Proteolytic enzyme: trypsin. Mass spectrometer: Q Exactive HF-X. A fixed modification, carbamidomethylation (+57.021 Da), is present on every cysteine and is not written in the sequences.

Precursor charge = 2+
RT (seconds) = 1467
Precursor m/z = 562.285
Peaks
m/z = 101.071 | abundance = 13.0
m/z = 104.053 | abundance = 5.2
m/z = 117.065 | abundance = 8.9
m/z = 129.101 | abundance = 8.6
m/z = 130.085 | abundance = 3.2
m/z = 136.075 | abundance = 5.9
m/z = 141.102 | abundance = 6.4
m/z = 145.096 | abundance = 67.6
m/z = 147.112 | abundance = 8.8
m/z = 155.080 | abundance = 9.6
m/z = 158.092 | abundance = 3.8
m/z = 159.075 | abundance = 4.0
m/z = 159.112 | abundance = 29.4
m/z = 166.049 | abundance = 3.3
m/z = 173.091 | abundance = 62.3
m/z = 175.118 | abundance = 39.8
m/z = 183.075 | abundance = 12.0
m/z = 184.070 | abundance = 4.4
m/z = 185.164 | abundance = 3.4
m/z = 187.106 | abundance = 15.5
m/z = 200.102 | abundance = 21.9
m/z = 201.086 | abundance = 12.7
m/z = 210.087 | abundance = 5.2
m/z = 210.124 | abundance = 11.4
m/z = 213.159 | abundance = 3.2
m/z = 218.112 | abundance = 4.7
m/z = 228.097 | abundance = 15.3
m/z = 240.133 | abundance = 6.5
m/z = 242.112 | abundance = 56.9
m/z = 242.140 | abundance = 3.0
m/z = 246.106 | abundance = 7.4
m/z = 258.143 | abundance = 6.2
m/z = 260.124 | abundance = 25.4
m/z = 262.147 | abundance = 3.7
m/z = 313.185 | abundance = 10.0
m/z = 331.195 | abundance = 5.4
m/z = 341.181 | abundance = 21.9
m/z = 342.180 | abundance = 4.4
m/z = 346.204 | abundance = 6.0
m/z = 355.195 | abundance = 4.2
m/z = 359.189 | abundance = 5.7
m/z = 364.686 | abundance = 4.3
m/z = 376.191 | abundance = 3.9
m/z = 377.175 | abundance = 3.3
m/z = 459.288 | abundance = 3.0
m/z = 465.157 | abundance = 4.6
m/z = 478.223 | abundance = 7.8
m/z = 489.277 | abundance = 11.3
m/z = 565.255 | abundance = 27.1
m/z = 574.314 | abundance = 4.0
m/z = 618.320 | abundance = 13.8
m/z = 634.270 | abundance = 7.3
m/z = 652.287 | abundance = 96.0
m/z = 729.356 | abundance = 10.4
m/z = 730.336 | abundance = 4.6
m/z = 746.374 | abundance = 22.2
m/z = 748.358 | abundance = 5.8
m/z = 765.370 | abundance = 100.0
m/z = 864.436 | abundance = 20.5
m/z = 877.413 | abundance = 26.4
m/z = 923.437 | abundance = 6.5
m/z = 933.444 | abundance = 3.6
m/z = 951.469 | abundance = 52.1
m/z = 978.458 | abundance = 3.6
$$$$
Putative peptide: TASVLSSTSDR (secure)
Chemical formula: C44H78N14O20
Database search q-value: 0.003
Cleavage: one end was not made by the enzyme
Residues whose order the peaks leave open: T1-A2, S9-D10
Peaks accounted for:
mz,ion
145.096,a2
155.080,b2-H2O
158.092,y1-NH3
159.075,internal-AS
159.112,internal-SV-CO
173.091,b2
175.118,y1
185.164,internal-VL-CO
187.106,internal-SV
213.159,internal-VL
240.133,internal-ASV-H2O
242.112,b3-H2O
258.143,internal-ASV
260.124,b3
331.195,a4
341.181,b4-H2O
359.189,b4
377.175,y3
478.223,y4
565.255,y5
634.270,y6-H2O
652.287,y6
765.370,y7
864.436,y8
951.469,y9